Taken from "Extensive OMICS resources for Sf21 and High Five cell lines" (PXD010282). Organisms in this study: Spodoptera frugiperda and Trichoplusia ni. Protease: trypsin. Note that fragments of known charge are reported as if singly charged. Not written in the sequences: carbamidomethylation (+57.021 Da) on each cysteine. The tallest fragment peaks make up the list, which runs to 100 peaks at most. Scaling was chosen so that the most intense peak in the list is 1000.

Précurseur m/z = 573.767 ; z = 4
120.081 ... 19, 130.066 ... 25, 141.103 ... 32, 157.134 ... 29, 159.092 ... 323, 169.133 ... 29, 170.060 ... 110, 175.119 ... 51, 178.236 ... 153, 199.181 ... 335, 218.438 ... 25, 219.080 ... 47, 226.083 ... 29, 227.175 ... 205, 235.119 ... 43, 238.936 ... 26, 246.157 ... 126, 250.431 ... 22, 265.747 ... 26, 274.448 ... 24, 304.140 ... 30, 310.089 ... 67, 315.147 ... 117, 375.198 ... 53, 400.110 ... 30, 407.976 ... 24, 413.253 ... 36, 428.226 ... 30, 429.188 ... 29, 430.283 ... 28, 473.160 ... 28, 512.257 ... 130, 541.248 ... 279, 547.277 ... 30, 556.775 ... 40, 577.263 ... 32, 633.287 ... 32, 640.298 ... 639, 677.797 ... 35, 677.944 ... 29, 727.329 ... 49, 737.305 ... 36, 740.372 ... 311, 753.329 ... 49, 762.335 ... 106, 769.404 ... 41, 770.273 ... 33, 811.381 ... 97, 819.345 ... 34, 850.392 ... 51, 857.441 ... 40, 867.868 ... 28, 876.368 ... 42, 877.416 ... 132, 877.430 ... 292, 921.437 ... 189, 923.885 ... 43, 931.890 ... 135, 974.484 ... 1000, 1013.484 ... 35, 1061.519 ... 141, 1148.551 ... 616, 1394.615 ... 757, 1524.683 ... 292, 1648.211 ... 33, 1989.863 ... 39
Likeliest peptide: ILWQNNEDMSSPHVEHEAR
Reliability: confident, 99%
Mods: none
Elemental formula: C97H146N30O33S
Theoretical neutral mass: 2291.0389 Da
Share of listed intensity explained: 71%
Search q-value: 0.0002
Order not fixed by the main ion series: V14-E15
Peak annotations: 159.092 is immonium W; 175.119 is y1; 199.181 is a2; 219.080 is internal-MS; 227.175 is b2; 235.119 is internal-PH; 246.157 is y2; 315.147 is internal-WQ; 375.198 is y3; 413.253 is b3; 429.188 is internal-WQN; 512.257 is y4; 640.298 is y11^2; 740.372 is y6; 753.329 is y13-H2O^2; 762.335 is y13^2; 769.404 is b6; 819.345 is y14^2; 867.868 is y15-NH3^2; 876.368 is y15^2; 877.430 is y7; 931.890 is y16-NH3^2; 974.484 is y8; 1013.484 is b8; 1061.519 is y9; 1148.551 is y10; 1394.615 is y12